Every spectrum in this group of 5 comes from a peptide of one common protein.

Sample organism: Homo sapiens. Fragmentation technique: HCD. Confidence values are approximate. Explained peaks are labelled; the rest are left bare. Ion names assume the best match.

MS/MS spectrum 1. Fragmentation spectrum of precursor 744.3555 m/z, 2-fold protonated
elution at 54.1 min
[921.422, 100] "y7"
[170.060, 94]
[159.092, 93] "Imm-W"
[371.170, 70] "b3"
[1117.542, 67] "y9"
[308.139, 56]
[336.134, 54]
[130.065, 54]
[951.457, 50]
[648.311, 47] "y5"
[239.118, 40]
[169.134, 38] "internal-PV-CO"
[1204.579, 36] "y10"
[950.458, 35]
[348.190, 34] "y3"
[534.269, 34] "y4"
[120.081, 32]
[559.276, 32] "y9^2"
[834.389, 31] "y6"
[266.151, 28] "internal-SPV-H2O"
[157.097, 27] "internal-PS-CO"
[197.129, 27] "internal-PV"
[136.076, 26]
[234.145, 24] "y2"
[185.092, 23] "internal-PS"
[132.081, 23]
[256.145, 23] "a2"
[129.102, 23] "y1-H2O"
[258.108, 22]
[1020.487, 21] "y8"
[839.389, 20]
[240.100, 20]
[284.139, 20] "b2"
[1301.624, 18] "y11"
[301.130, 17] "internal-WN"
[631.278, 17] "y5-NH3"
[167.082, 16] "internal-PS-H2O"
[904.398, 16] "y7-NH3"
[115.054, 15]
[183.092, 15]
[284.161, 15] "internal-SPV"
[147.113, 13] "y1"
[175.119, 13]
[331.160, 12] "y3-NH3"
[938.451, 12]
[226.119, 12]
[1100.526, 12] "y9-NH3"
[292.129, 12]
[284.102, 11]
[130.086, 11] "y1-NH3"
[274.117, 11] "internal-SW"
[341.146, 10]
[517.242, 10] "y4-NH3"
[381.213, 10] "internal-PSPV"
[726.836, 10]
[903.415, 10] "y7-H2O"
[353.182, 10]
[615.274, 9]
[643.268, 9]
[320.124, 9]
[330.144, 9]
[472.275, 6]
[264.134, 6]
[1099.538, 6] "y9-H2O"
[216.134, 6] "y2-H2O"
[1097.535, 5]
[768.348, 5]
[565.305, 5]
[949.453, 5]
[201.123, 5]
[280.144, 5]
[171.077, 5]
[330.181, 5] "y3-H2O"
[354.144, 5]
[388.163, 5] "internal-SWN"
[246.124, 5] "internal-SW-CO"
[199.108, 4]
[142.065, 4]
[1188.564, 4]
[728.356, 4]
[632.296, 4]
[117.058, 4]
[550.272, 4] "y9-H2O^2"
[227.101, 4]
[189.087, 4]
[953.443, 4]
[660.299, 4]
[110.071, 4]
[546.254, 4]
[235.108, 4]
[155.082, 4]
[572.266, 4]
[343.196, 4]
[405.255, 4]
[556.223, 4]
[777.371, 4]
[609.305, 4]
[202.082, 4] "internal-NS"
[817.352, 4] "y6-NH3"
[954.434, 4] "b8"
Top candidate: WPSPVSWNWNSK
Probability correct: 99%

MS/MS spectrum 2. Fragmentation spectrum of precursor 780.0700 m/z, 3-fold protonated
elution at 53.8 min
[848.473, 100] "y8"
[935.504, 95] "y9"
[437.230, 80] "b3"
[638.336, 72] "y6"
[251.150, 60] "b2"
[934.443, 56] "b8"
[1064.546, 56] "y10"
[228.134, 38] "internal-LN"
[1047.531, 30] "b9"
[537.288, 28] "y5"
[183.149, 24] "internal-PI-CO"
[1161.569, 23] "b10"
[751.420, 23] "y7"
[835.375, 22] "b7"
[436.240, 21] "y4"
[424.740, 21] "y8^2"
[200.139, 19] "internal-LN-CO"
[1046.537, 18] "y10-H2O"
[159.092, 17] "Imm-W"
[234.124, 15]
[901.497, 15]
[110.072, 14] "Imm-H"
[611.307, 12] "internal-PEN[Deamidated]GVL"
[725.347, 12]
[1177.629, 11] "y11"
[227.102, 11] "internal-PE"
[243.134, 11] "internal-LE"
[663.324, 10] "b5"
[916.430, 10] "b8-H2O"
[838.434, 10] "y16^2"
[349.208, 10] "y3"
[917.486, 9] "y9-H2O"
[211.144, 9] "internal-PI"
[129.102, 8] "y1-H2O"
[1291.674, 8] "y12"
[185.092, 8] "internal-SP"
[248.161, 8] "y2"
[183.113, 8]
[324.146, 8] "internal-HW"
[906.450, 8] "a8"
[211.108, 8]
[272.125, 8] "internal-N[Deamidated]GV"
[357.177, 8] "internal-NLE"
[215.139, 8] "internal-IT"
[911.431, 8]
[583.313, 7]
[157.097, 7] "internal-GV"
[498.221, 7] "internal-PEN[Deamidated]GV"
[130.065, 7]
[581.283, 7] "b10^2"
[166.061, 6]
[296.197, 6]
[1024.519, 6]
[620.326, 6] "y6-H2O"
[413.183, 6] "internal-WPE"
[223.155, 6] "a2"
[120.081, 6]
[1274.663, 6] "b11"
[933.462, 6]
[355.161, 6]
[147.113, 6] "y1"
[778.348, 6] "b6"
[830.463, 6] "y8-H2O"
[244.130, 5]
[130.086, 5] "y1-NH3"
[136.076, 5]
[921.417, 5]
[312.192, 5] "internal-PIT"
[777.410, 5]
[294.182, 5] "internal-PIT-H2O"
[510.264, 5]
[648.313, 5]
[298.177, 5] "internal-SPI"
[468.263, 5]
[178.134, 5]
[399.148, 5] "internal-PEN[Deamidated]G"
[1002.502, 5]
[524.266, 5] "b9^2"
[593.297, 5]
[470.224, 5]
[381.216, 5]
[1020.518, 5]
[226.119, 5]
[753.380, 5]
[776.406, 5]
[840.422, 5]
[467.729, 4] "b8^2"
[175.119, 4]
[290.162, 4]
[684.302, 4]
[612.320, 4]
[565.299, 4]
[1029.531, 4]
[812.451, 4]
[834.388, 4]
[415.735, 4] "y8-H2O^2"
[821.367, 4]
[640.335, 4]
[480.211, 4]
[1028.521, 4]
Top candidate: LHWPEN[Deamidated]GVLNLESPITTSTTK
Probability correct: 99%

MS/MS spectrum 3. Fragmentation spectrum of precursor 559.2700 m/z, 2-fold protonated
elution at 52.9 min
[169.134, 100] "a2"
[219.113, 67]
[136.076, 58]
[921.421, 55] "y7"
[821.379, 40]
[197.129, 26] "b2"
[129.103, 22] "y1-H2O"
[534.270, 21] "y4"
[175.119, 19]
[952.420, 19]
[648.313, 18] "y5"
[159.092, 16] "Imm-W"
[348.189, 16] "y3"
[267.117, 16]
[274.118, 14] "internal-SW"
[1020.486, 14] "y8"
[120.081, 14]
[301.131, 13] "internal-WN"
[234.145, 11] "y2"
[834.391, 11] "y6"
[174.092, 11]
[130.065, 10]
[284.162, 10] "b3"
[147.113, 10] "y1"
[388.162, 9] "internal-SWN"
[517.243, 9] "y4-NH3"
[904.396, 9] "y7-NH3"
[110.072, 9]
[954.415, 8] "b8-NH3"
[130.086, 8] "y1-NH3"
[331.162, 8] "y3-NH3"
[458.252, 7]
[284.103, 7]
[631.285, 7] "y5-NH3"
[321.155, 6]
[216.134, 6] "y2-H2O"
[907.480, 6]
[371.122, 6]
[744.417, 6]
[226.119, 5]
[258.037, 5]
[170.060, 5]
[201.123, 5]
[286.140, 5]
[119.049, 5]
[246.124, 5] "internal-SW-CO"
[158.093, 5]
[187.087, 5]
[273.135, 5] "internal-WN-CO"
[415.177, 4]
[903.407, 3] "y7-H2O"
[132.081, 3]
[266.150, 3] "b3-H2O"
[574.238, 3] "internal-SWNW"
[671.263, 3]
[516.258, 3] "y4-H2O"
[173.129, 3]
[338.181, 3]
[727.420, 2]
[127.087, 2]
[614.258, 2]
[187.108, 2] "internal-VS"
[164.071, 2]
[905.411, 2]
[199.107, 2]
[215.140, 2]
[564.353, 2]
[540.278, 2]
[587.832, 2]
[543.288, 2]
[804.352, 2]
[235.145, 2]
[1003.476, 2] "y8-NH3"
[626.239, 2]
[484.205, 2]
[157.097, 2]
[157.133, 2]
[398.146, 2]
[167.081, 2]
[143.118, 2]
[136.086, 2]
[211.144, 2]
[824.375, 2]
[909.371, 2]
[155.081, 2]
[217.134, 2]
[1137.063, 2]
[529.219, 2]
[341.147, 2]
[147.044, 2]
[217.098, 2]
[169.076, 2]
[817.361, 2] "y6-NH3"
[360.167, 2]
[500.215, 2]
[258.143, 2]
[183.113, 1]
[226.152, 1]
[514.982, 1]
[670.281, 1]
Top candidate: PVSWNWNSK
Probability correct: 90%

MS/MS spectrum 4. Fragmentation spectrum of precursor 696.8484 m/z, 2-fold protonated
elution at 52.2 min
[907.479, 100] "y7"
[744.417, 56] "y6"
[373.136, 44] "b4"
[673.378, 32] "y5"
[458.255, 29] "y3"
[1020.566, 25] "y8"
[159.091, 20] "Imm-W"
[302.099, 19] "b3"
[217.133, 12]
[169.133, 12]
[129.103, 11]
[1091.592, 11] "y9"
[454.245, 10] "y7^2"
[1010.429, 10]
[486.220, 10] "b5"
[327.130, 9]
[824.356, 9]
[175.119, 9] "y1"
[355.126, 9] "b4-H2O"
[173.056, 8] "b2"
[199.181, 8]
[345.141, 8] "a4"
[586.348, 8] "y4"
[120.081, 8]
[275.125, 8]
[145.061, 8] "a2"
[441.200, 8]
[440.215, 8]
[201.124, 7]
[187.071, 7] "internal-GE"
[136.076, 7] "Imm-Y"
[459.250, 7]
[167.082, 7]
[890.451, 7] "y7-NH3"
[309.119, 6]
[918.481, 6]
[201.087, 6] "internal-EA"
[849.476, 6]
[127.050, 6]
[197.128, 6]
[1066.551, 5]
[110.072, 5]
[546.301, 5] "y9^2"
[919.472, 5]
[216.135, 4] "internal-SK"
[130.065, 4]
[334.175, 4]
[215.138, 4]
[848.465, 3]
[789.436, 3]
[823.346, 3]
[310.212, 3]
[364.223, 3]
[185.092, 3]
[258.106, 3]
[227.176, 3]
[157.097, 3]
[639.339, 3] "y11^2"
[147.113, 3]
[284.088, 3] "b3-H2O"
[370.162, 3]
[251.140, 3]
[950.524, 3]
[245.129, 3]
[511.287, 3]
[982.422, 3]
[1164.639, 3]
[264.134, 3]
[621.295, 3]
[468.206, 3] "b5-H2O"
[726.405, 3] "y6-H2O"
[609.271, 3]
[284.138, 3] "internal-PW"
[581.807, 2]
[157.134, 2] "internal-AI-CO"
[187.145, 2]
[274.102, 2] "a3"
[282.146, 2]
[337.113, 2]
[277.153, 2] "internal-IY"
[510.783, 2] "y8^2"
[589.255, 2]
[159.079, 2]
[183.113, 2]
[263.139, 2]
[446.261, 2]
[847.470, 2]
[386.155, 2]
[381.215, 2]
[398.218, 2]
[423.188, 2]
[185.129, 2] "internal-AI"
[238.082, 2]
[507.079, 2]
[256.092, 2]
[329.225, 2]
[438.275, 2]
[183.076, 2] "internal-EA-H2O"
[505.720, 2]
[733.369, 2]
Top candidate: N[Deamidated]GEAIYASKPWR
Probability correct: 99%

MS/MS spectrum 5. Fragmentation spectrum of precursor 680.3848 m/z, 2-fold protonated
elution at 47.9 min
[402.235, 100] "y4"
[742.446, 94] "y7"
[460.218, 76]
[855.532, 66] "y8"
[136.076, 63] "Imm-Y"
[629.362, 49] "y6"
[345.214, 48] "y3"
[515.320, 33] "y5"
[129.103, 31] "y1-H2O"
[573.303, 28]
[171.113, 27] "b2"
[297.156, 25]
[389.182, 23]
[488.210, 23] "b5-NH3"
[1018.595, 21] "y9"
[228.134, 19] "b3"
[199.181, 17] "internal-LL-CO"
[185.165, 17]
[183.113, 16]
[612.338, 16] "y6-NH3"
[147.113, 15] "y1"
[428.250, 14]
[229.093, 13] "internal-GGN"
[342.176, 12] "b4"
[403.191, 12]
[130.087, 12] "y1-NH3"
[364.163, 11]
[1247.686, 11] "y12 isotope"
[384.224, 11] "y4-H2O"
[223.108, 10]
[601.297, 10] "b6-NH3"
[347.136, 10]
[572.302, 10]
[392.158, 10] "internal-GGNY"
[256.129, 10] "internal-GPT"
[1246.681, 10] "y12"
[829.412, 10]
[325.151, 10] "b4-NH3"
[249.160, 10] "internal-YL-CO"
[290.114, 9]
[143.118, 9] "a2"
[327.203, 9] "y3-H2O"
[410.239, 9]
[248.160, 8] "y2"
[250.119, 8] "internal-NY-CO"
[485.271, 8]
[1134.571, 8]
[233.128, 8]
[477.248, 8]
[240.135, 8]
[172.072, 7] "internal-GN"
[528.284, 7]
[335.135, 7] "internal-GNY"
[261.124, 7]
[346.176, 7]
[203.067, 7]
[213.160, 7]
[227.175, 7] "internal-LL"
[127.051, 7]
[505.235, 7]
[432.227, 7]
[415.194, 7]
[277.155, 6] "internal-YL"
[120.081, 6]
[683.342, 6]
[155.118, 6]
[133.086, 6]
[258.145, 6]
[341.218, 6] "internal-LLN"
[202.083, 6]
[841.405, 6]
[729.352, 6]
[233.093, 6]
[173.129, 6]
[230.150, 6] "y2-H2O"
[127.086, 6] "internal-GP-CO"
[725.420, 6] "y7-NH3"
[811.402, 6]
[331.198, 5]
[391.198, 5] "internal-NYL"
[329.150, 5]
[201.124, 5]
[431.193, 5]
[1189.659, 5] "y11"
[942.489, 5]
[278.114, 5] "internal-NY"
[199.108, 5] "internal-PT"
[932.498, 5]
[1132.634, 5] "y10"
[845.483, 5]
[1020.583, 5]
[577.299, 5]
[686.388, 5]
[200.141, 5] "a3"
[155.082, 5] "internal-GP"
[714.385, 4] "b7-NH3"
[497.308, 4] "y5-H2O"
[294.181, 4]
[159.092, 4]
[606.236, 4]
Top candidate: LGGNYLLNIGPTK
Probability correct: 99%

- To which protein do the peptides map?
  Tissue alpha-L-fucosidase (FUCA1, P04066).

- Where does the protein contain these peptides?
  WPSPVSWNWNSK (145-156), PVSWNWNSK (148-156), LGGNYLLNIGPTK (331-343), NGEAIYASKPWR (365-376), LHWPENGVLNLESPITTSTTK (400-420).

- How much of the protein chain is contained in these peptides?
  58 out of 466 residues (12%).